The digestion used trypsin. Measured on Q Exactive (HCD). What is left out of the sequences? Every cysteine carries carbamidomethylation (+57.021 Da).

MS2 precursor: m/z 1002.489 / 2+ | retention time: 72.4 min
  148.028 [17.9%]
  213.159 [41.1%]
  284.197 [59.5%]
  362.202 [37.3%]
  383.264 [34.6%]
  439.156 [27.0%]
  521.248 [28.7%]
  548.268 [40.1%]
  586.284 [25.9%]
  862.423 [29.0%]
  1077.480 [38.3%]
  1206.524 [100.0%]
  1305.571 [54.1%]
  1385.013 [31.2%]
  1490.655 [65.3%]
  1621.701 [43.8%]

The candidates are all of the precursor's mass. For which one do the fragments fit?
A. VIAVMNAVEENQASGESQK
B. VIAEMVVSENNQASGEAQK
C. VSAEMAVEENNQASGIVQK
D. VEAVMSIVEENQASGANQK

A: VIAVMNAVEENQASGESQK. How many b and y ions match? 10 for A, 2 for B, 0 for C and 0 for D.

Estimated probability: 99%
Marked peaks: 1206.52: y11; 1490.66: y14; 284.20: b3; 1305.57: y12; 1621.70: y15; 213.16: b2; 548.27: y5; 1077.48: y10; 362.20: y3; 383.26: b4